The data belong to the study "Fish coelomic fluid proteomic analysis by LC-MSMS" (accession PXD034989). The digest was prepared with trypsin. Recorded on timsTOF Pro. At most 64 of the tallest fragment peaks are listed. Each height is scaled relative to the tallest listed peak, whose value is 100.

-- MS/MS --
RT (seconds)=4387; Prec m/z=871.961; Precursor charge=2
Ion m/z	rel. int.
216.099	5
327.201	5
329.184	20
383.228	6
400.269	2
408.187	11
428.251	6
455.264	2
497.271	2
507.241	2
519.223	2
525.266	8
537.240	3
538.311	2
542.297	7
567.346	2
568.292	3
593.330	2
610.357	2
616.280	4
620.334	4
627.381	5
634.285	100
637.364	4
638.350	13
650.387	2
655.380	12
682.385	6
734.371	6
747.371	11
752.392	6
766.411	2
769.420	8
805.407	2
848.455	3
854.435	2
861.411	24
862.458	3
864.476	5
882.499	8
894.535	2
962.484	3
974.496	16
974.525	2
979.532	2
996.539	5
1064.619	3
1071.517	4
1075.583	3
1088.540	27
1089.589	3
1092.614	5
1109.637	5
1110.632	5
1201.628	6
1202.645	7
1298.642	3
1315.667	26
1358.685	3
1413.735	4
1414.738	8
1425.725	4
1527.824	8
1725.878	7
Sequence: TNLVNLNLNIPETC[Carbamidomethyl]K
Estimated confidence: near certain, 99%
Mods: carbamidomethylation on C14 | Elemental formula: C74H127N21O25S | Intensity explained: 80% | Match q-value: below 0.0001 | Order not shown by the fragments: T1-N2, T13-K15
Explained peaks:
216.099: b2+
327.201: int NLV
329.184: b3+
408.187: y3+
428.251: b4+
455.264: int NLNL
519.223: y4-H2O+
525.266: b5-NH3+
537.240: y4+
542.297: b5+
616.280: y5-H2O+
627.381: a6+
634.285: y5+
637.364: b6-H2O+
638.350: b6-NH3+
655.380: b6+
747.371: y6+
752.392: b7-NH3+
769.420: b7+
861.411: y7+
882.499: b8+
974.496: y8+
979.532: b9-NH3+
996.539: b9+
1071.517: y9-NH3+
1088.540: y9+
1092.614: b10-NH3+
1109.637: b10+
1110.632: b10+ M+1
1201.628: y10+
1298.642: y11-NH3+
1315.667: y11+
1414.738: y12+
1527.824: y13+